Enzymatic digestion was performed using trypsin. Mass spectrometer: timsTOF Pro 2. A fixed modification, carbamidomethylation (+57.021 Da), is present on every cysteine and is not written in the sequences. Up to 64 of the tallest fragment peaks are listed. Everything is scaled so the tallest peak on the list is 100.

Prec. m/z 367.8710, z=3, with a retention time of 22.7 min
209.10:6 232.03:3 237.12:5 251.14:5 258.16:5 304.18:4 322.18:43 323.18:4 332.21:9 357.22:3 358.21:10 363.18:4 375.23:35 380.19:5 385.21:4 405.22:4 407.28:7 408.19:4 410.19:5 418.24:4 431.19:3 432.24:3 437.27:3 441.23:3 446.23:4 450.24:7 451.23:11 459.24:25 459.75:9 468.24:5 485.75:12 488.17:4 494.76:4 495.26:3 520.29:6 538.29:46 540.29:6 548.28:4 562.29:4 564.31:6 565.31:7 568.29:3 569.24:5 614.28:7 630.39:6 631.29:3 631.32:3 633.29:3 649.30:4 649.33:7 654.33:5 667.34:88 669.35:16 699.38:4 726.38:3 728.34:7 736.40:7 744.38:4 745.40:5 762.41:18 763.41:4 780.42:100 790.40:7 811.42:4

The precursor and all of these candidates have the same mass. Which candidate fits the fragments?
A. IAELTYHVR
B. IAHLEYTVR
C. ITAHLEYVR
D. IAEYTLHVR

IAHLEYTVR, candidate B. The b and y ions that match come to 2 for A, 8 for B, 1 for C and 2 for D.

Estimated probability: 99%
Assigned peaks: 209.10 is int AH, 304.18 is b3-H2O, 322.18 is b3, 357.22 is y3-H2O, 358.21 is y3-NH3, 375.23 is y3, 380.19 is int HLE, 450.24 is y7-H2O(2+), 451.23 is int AHLE, 459.24 is y7(2+), 485.75 is y8-H2O(2+), 494.76 is y8(2+), 520.29 is y4-H2O, 538.29 is y4, 564.31 is b5, 649.33 is y5-H2O, 667.34 is y5, 762.41 is y6-H2O, 763.41 is y6-NH3, 780.42 is y6